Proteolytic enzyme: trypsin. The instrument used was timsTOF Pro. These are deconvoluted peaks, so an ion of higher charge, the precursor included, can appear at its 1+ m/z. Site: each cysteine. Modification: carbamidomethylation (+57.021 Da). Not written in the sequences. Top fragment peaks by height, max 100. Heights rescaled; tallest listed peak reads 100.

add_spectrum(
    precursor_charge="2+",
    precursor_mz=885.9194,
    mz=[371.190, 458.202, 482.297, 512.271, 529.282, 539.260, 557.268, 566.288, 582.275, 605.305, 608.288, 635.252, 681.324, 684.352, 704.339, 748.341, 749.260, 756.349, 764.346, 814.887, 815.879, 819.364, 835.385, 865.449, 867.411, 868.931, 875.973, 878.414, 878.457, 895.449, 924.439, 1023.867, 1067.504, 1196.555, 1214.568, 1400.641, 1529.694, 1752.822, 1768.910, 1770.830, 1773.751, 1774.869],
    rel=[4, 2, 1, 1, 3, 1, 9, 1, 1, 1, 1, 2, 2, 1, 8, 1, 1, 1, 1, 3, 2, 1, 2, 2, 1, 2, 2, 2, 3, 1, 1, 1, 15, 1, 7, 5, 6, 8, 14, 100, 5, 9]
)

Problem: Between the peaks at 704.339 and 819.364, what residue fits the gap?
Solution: They sit 115.025 apart, and that matches aspartate (D) (residue mass 115.027).

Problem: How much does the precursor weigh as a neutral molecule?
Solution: Take the m/z, subtract 1.00728, multiply what remains by 2, and you get 1769.824 Da.

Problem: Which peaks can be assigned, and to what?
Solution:
b4	371.190
b5-H2O	539.260
b5	557.268
y5	566.288
y6	681.324
b6	704.339
y12-H2O^2	756.349
y13^2	814.887
b7	819.364
y7-NH3	878.414
y7	895.449
y9	1067.504
y10-H2O	1196.555
y10	1214.568
y11	1400.641
y12	1529.694
p	1770.830

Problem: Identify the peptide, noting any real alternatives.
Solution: AAVEWFDGK[+86.0368]DFQGSK
Conf.: high, 90%

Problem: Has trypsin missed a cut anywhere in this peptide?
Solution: No, none.